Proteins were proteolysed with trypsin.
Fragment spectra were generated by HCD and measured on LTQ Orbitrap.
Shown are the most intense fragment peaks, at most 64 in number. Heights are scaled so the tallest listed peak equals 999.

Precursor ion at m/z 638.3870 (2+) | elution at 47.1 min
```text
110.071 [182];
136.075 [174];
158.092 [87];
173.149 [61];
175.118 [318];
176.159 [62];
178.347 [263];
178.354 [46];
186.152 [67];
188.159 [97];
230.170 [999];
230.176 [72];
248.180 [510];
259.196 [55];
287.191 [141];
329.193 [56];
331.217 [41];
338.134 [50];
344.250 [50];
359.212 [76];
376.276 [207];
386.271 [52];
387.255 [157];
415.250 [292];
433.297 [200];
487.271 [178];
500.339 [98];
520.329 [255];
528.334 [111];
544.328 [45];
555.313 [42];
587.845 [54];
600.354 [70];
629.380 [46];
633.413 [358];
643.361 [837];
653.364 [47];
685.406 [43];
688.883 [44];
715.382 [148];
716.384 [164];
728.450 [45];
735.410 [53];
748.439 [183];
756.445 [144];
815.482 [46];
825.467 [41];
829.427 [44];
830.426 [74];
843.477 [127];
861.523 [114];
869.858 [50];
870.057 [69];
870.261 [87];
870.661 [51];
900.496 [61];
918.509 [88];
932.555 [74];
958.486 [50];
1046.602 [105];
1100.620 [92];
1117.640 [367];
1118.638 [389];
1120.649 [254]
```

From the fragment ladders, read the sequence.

A precursor at m/z 638.3870 with charge 2+ means a neutral mass of 1274.759 Da.

y series, reading in from the C-terminus, initial value water plus a proton (19.018):
y1 376.276: +357.258 = K(+229.16)
y2 433.297: +57.021 = G
y3 520.329: +87.032 = S
y4 633.413: +113.084 = L/I
y5 748.439: +115.026 = D
y6 861.523: +113.084 = L/I
Delta mass, final y ion to intact peptide (MH+): 414.24 = possibly A + N, or G + Q, after taking off the terminal +229.16 (order not shown)

b series, read from the N-terminus, beginning at a proton (1.007):
b1 287.191: +286.184 = G with the terminal +229.16
b2 415.250: +128.059 = Q
b3 528.334: +113.084 = L/I
b4 643.361: +115.027 = D
b5 756.445: +113.084 = L/I
b6 843.477: +87.032 = S
b7 900.496: +57.019 = G
The last b ion falls 357.26 short of MH+ minus water, which corresponds to K(+229.16)

Spectrum assigned to (+229.16)-GQLDLSGK(+229.16) (calc. 1274.760 Da). These steps cannot tell L from I.

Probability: 99%
Ion assignments: tag ion = 230.170; a1 = 259.196; b1 = 287.191; y1 = 376.276; a2 = 387.255; b2 = 415.250; y2 = 433.297; a3 = 500.339; y3 = 520.329; b3 = 528.334; precursor-H2O++ = 629.380; y4 = 633.413; b4 = 643.361; a5 = 728.450; y5 = 748.439; b5 = 756.445; a6 = 815.482; b6-H2O = 825.467; b6 = 843.477; y6 = 861.523; b7 = 900.496